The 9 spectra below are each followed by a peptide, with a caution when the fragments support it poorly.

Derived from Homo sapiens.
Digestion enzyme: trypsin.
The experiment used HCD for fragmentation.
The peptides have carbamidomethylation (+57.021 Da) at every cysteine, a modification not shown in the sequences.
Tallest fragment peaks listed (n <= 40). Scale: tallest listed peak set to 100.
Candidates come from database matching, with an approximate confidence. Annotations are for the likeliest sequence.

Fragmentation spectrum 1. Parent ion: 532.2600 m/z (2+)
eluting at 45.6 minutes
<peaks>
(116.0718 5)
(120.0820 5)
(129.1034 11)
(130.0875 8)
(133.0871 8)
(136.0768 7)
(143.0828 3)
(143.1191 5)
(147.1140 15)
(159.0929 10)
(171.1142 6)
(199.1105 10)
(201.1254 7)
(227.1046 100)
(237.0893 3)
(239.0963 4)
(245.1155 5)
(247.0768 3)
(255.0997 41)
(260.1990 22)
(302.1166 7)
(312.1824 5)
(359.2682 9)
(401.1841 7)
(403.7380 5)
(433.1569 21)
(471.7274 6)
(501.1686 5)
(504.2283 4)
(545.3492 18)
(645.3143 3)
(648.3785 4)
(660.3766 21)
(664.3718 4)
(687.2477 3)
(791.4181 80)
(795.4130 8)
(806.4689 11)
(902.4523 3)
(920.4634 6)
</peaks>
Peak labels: [(116.0718, "a1"), (129.1034, "y1-H2O"), (130.0875, "y1-NH3"), (147.1140, "y1"), (159.0929, "W immonium"), (245.1155, "a2"), (247.0768, "int(MD)"), (255.0997, "b2-H2O"), (260.1990, "y2"), (302.1166, "int(DW)"), (359.2682, "y3"), (401.1841, "int(DWV)"), (433.1569, "int(MDW)"), (501.1686, "b4-H2O"), (545.3492, "y4"), (660.3766, "y5"), (687.2477, "b5-H2O"), (791.4181, "y6"), (902.4523, "y7-H2O"), (920.4634, "y7")]
Top candidate: [Acetyl]-TEMDWVLK, 90%
Modifications: acetylation on the N-terminus
Monoisotopic mass: 1062.5056 Da
Protein: Heterogeneous nuclear ribonucleoprotein F (HNRNPF, P52597)
Position in protein: 91-98
Species: Homo sapiens
Residues the ladder does not order: none

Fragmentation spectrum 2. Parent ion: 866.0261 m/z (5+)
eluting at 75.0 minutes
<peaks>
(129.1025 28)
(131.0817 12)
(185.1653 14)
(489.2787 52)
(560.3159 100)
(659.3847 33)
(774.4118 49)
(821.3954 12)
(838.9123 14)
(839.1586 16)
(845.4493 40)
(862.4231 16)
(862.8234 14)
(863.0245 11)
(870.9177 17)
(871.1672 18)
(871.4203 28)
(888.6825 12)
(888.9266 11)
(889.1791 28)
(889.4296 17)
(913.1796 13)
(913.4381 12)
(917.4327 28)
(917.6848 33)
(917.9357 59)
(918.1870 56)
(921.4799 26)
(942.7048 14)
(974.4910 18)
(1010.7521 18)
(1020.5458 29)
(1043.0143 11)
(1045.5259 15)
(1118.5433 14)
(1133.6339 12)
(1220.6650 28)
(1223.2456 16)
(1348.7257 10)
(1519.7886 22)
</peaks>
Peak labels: [(131.0817, "a2"), (489.2787, "y4"), (560.3159, "y5"), (659.3847, "y6"), (774.4118, "y7"), (845.4493, "y8"), (862.4231, "precursor-NH3^5"), (974.4910, "y9"), (1045.5259, "y10")]
Top candidate: GTEDEVEKYSESVKEAQEKLEQAEKKATDAEADVASLNR at M+1, 60%; or something else, 40%

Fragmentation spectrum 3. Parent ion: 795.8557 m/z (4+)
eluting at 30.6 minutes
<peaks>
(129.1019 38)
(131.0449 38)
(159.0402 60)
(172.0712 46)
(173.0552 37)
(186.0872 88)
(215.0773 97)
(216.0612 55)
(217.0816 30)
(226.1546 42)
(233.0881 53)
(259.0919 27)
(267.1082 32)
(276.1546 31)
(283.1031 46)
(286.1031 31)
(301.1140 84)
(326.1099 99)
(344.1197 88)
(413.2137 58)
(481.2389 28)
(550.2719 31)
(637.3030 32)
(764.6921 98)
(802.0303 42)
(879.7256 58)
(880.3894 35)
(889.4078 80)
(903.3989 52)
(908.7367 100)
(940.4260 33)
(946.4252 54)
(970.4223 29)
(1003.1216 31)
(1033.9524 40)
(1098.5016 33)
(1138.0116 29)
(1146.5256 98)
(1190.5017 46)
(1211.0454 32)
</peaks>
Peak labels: [(129.1019, "y1-H2O"), (131.0449, "a1"), (159.0402, "b1"), (186.0872, "int(GQ)"), (216.0612, "b2"), (217.0816, "int(SE)"), (226.1546, "int(PK)"), (259.0919, "int(EE)"), (267.1082, "int(HE)"), (276.1546, "y2"), (326.1099, "b3-H2O"), (344.1197, "b3"), (413.2137, "y3"), (550.2719, "y4"), (637.3030, "y5"), (764.6921, "y19^3"), (879.7256, "y22^3"), (908.7367, "y23^3"), (946.4252, "y24^3"), (1033.9524, "y17^2"), (1138.0116, "y19-NH3^2"), (1146.5256, "y19^2"), (1211.0454, "y20^2")]
Top candidate: [Carbamyl]-N[Deamidated]GQISSEEPKQEEEREQGSDEISHHEK, 85%; or something else, 15%
Modifications: carbamylation on the N-terminus and deamidation on N1
Monoisotopic mass: 3179.3875 Da
Protein: Caldesmon (CALD1, Q05682)
Position in protein: 230-256
Species: Homo sapiens
Residues the ladder does not order: S6-E7, P9-K10, Q11-I22, E26-K27

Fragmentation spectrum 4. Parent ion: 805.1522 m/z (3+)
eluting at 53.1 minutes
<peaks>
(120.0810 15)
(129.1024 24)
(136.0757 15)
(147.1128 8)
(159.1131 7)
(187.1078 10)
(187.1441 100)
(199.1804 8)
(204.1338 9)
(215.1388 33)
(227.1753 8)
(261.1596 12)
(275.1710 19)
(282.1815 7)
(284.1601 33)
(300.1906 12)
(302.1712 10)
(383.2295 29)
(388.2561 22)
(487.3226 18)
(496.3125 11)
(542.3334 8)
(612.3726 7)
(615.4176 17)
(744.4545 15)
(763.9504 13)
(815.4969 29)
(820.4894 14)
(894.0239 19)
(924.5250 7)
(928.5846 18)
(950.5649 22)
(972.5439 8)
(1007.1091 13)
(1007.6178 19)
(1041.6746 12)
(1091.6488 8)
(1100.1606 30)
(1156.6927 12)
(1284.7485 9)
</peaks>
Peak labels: [(120.0810, "F immonium"), (129.1024, "y1-H2O"), (147.1128, "y1"), (187.1078, "y2-NH3"), (187.1441, "a2"), (199.1804, "int(IL-CO)"), (204.1338, "y2"), (215.1388, "b2"), (227.1753, "int(IL)"), (261.1596, "int(LF)"), (275.1710, "y3"), (282.1815, "int(ISV-H2O)"), (284.1601, "b3-H2O"), (300.1906, "int(ISV)"), (302.1712, "b3"), (383.2295, "b4-H2O"), (388.2561, "y4"), (487.3226, "y5"), (496.3125, "b5-H2O"), (615.4176, "y6"), (744.4545, "y7"), (763.9504, "y14^2"), (815.4969, "y8"), (820.4894, "y15^2"), (894.0239, "y16^2"), (928.5846, "y9"), (950.5649, "y17^2"), (1007.1091, "y18^2"), (1007.6178, "y18^2 iso1"), (1041.6746, "y10"), (1091.6488, "y20-NH3^2"), (1100.1606, "y20^2"), (1156.6927, "y11"), (1284.7485, "y12")]
Top candidate: TISVILFLNKQDLLAEKVLAGK, 99%
Modifications: none
Monoisotopic mass: 2412.4356 Da
Protein: Guanine nucleotide-binding protein G(s) subunit alpha isoforms short (GNAS, P63092)
Position in protein: 284-305
Species: Homo sapiens
Residues the ladder does not order: T1-I2, N9-K10

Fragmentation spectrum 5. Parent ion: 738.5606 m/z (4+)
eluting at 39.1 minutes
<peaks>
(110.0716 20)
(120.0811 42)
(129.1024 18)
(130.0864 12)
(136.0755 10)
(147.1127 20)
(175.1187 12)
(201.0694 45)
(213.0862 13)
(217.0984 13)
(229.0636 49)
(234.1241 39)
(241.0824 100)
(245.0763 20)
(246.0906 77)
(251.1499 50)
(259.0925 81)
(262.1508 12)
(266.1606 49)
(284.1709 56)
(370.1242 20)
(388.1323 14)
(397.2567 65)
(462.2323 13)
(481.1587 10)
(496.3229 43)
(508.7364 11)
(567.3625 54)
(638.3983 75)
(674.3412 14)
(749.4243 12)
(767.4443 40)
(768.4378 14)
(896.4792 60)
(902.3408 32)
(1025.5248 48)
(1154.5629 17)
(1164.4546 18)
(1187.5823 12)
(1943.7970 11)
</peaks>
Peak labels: [(110.0716, "H immonium"), (120.0811, "F immonium"), (129.1024, "y1-H2O"), (130.0864, "y1-NH3"), (147.1127, "y1"), (229.0636, "b2-NH3"), (241.0824, "int(EE-H2O)"), (245.0763, "int(DE)"), (246.0906, "b2"), (251.1499, "int(LH)"), (259.0925, "int(EE)"), (266.1606, "y2-H2O"), (284.1709, "y2"), (370.1242, "int(EEE-H2O)"), (388.1323, "int(EEE)"), (397.2567, "y3"), (496.3229, "y4"), (567.3625, "y5"), (638.3983, "y6"), (749.4243, "y7-H2O"), (767.4443, "y7"), (896.4792, "y8"), (1025.5248, "y9"), (1154.5629, "y10")]
Top candidate: MNFDEDDREAADEEEEEEEAAVLHK at M+1, 90%
Modifications: none
Monoisotopic mass: 2949.2094 Da
Protein: Very large A-kinase anchor protein (CRYBG3, Q68DQ2)
Position in protein: 2136-2160
Species: Homo sapiens
Residues the ladder does not order: M1-N2, F3-E15

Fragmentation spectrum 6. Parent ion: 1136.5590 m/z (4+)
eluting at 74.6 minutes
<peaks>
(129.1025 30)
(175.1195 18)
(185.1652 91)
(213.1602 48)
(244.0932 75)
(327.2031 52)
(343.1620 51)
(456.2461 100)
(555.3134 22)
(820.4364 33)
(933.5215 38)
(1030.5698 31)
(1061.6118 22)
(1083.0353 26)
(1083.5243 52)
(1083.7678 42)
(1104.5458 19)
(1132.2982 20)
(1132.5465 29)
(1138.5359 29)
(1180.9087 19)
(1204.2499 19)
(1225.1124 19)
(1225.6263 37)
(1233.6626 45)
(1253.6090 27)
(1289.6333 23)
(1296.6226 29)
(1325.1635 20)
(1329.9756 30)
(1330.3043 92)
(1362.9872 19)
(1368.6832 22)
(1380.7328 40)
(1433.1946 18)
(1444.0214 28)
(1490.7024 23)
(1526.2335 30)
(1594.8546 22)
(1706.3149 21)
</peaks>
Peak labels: [(175.1195, "y1"), (185.1652, "a2"), (213.1602, "b2"), (244.0932, "int(NE)"), (327.2031, "b3"), (343.1620, "int(VNE)"), (456.2461, "b4"), (555.3134, "b5"), (820.4364, "y7"), (933.5215, "y8"), (1030.5698, "y18^2"), (1061.6118, "y9"), (1204.2499, "y32^3"), (1225.1124, "y21^2"), (1233.6626, "y11"), (1289.6333, "y22^2"), (1325.1635, "y23^2"), (1329.9756, "y35^3"), (1330.3043, "y35^3 iso1"), (1362.9872, "y36^3"), (1368.6832, "y24^2"), (1380.7328, "y12"), (1433.1946, "y25^2"), (1444.0214, "y38^3"), (1490.7024, "y26^2"), (1526.2335, "y27^2"), (1594.8546, "y14"), (1706.3149, "y30^2")]
Top candidate: LVNEVTEFAKTCVADESAENCDKSLHTLFGDKLCTVATLR at M+1, 90%
Modifications: only the fixed ones
Monoisotopic mass: 4541.1877 Da
Protein: Albumin (ALB, P02768)
Position in protein: 66-105
Species: Homo sapiens
Residues the ladder does not order: L1-V2, T6-F8, A9-K10, T11-V13, N20-D22, K23-H26, T27-L28, G30-D31, C34-L39

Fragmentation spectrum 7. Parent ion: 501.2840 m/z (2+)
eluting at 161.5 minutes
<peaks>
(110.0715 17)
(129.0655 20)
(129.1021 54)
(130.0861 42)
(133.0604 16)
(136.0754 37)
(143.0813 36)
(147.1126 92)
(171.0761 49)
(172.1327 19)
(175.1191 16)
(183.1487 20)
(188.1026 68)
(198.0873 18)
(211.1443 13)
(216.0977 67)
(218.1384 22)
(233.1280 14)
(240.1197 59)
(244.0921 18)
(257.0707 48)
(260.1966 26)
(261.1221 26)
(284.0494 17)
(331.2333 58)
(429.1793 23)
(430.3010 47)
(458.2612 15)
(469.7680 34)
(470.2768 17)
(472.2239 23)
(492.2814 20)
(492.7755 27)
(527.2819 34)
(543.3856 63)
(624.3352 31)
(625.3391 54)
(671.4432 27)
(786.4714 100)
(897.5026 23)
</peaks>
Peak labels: [(129.1021, "y1-H2O"), (130.0861, "y1-NH3"), (147.1126, "y1"), (188.1026, "a2"), (198.0873, "b2-H2O"), (216.0977, "b2"), (244.0921, "int(N[Deamidated]Q)"), (260.1966, "y2"), (331.2333, "y3"), (430.3010, "y4"), (492.2814, "precursor-H2O^2"), (492.7755, "precursor-NH3^2"), (543.3856, "y5"), (671.4432, "y6"), (786.4714, "y7")]
Top candidate: NTN[Deamidated]QIVAIK, 95%
Modifications: deamidation on N3
Monoisotopic mass: 1000.5553 Da
Protein: Cyclin-dependent kinase 7 (CDK7, P50613)
Position in protein: 33-41
Species: Homo sapiens
Residues the ladder does not order: N1-T2

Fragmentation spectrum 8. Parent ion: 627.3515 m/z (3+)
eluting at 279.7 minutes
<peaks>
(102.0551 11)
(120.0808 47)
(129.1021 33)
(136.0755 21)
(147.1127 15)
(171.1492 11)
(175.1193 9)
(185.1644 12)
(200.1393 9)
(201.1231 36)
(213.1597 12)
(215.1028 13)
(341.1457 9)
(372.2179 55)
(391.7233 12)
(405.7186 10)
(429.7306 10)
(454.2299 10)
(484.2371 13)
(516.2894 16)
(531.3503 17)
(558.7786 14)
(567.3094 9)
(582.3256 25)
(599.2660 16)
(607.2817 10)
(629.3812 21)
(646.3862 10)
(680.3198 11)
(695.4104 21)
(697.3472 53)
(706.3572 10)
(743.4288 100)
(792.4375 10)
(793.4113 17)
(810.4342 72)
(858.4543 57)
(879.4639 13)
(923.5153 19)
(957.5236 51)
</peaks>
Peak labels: [(129.1021, "y1-H2O"), (147.1127, "y1"), (185.1644, "int(LV-CO)"), (201.1231, "a2"), (213.1597, "int(LV)"), (215.1028, "int(VD)"), (341.1457, "int(PQN[Deamidated])"), (372.2179, "y7^2"), (405.7186, "b7^2"), (429.7306, "y8^2"), (454.2299, "int(PQN[Deamidated]L)"), (484.2371, "int(PDTAV)"), (531.3503, "y5"), (567.3094, "int(PQN[Deamidated]LL)"), (582.3256, "b5"), (680.3198, "b6-NH3"), (697.3472, "b6"), (743.4288, "y7"), (793.4113, "b7-NH3"), (810.4342, "b7"), (858.4543, "y8"), (923.5153, "b8"), (957.5236, "y9")]
Top candidate: DIKPQN[Deamidated]LLVDPDTAVLK, 90%; or DIKPQ[Deamidated]NLLVDPDTAVLK, 10%
Same sequence; the site is what is uncertain.
Modifications: deamidation on N6
Monoisotopic mass: 1879.0302 Da
Protein: Glycogen synthase kinase-3 alpha (GSK3A, P49840)
Position in protein: 244-260
Species: Homo sapiens
Residues the ladder does not order: D1-Q5, P11-D12, T13-L16

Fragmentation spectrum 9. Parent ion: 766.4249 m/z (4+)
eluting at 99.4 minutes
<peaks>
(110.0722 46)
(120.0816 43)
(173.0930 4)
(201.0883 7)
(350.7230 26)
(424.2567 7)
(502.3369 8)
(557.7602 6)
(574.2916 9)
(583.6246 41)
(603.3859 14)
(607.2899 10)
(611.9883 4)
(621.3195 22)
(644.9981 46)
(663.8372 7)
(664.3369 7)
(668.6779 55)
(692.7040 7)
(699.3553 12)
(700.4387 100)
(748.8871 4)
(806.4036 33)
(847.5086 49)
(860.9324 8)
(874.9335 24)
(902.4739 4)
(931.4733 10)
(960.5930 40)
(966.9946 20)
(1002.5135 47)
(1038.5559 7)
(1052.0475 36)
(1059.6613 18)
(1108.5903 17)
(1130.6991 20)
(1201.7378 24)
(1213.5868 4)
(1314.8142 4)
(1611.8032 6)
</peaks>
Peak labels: [(110.0722, "H immonium"), (120.0816, "F immonium"), (173.0930, "a2"), (201.0883, "b2"), (350.7230, "y6^2"), (424.2567, "y7^2"), (502.3369, "y4"), (557.7602, "b9^2"), (583.6246, "b15^3"), (603.3859, "y5"), (607.2899, "b10^2"), (621.3195, "b16^3"), (644.9981, "b17^3"), (663.8372, "b11^2"), (664.3369, "b11^2 iso1"), (668.6779, "b18^3"), (699.3553, "b12^2"), (700.4387, "y6"), (748.8871, "b13^2"), (806.4036, "b14^2"), (847.5086, "y7"), (874.9335, "b15^2"), (931.4733, "b16^2"), (960.5930, "y8"), (966.9946, "b17^2"), (1002.5135, "b18^2"), (1052.0475, "b19^2"), (1059.6613, "y9"), (1108.5903, "b20^2"), (1130.6991, "y10"), (1201.7378, "y11"), (1213.5868, "b10"), (1314.8142, "y12"), (1611.8032, "b14")]
Top candidate: AEAHFERSWVLAVDHLAAVLFPTTLIR, 99%
Modifications: none
Monoisotopic mass: 3061.6502 Da
Protein: Protein LEG1 homolog (LEG1, Q6P5S2)
Position in protein: 232-258
Species: Homo sapiens
Residues the ladder does not order: A1-E2, A3-W9, T24-R27